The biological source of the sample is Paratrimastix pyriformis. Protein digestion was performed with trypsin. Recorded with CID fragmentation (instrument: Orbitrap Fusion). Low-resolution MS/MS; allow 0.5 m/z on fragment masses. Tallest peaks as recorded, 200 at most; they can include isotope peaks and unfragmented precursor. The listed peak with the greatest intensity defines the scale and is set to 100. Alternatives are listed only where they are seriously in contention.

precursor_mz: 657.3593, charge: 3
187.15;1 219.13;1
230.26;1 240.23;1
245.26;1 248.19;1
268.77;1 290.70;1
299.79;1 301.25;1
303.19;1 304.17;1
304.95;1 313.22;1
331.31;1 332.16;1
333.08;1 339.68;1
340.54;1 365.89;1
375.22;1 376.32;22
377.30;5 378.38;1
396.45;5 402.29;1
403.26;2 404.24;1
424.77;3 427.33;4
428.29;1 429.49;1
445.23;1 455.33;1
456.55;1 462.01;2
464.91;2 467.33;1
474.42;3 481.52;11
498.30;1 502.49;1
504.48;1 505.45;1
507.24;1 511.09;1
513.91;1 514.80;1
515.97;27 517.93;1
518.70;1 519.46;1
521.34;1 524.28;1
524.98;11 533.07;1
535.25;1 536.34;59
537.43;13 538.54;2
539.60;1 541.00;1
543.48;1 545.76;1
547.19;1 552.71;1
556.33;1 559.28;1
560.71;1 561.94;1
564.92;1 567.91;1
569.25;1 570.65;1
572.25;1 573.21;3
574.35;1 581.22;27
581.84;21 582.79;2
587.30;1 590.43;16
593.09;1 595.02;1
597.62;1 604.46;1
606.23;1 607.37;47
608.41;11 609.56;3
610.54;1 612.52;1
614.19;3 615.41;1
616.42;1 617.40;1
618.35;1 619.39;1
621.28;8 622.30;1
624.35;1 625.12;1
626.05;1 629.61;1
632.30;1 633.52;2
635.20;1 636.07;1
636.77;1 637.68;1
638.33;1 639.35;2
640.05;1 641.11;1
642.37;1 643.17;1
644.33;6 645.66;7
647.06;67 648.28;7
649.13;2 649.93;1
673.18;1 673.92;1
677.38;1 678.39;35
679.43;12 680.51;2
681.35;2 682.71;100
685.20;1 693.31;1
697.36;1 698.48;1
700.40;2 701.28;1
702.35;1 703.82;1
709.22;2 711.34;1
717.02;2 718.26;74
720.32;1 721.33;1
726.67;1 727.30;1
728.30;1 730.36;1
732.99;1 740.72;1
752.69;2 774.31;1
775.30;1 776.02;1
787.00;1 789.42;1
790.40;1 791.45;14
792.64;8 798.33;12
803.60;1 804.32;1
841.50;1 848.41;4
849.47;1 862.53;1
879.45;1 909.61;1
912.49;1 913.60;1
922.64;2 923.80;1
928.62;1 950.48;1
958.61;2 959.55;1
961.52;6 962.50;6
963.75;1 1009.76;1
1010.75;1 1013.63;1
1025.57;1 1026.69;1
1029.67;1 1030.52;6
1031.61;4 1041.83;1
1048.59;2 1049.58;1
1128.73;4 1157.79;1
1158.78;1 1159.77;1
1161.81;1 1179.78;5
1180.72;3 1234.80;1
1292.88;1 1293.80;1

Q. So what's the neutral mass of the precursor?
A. 1969.056 Da = 3 × (m/z − 1.00728).

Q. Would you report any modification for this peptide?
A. Yes. To be listed: a TMT 6/10/11-plex tag on the N-terminus, carbamidomethylation on C13 and a TMT 6/10/11-plex tag on K14.

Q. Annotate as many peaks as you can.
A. 376.32 y1 +K[TMT6plex], 536.34 y2 +C[Carbamidomethyl], 607.37 y3 +A, 678.39 y4 +A, 462.01 y6^2 +MI, 573.21 b3 +[TMT6plex]-SQQ, 644.33 b4 +A, 848.41 b6 +FG, 424.77 b6^2, 961.52 b7 +L, 481.52 b7^2, 1048.59 b8 +S, 524.98 b8^2, 647.06 b10^2 +MI, 682.71 b11^2 +A, 718.26 b12^2 +A, 798.33 b13^2 +C[Carbamidomethyl], 427.33 b2-18, 1030.52 b8-18, 515.97 b8-18^2, 581.22 b9-18^2 or y9-18^2, 590.43 b9^2 or y9^2, 791.45 y5 or b5, 377.30 y1 isotope, 428.29 b2-18 isotope, 537.43 y2 isotope, 574.35 b3 isotope, 608.41 y3 isotope, 679.43 y4 isotope, 849.47 b6 isotope, 1031.61 b8-18 isotope, 1049.58 b8 isotope

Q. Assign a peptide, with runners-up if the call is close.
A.
  [TMT6plex]-SQQAFGLSMIAAC[Carbamidomethyl]K[TMT6plex] | 99%

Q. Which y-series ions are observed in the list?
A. y1, y2, y3, y4 and y6.

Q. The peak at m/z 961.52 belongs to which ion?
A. m/z 961.52, ion b7, the first 7 residues (SQQAFGL), charge 1+.

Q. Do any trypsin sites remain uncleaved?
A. The peptide contains none.